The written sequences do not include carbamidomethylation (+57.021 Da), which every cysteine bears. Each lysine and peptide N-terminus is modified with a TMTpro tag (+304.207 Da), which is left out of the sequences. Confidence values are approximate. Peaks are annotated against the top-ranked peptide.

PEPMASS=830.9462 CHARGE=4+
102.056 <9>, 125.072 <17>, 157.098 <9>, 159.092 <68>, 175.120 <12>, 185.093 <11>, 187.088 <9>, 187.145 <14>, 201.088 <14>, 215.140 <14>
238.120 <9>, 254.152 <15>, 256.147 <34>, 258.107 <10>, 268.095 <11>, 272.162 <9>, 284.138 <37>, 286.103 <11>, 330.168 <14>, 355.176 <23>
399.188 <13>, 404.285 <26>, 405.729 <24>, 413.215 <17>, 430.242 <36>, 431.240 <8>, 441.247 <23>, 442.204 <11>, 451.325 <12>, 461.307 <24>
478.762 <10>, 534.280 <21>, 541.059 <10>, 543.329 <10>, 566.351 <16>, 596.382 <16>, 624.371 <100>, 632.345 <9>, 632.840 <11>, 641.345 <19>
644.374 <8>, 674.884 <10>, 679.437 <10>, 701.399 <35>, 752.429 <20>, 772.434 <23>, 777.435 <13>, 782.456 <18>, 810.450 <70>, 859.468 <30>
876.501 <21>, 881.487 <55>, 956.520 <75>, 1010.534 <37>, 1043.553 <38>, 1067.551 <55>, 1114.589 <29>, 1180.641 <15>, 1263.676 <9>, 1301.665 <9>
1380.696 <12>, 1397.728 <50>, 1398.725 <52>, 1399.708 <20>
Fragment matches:
175.120 y1 +R
430.242 y4 +PAS
543.329 y5 +L
644.374 y6 +T
701.399 y7 +G
772.434 y8 +A
859.468 y9 +S
956.520 y10 +P
478.762 y10++
1043.553 y11 +S
1114.589 y12 +A
1397.728 y14 +PW
404.285 b1 +V
461.307 b2 +G
624.371 b3 +Y
810.450 b4 +W
881.487 b5 +A
1010.534 b6 +E
1067.551 b7 +G
1180.641 b8 +L
413.215 y4-NH3
1380.696 y14-NH3
1263.676 b9-H2O
596.382 a3
782.456 a4
157.098 int SP-CO
185.093 int SP
187.145 int LT-CO
201.088 int AE
215.140 int LT
254.152 int GLT-H2O
256.147 int PW-CO
272.162 int GLT
284.138 int PW
330.168 int TLD
355.176 int PWA
102.056 imm. E
159.092 imm. W
1398.725 y14 13C
Proposed peptides: {"VGYWAEGLTLDTSIIPWASPSAGTLPASR": 0.99}
Calculated mass: 3319.7413 Da
Precursor error: +4.3 ppm
Source protein: Metabotropic glutamate receptor 2 (Grm2, Q14BI2)
Protein's organism: Mus musculus
Residues whose order the peaks leave open: T9-I15, P16-W17, P26-S28

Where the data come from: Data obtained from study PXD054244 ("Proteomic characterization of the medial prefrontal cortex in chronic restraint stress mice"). In terms of species, the sample is from Mus musculus. Sample conditions: material: medial prefrontal cortex. The proteins underwent trypsin digestion. The mass spectrometer used for acquisition was Orbitrap Fusion Lumos.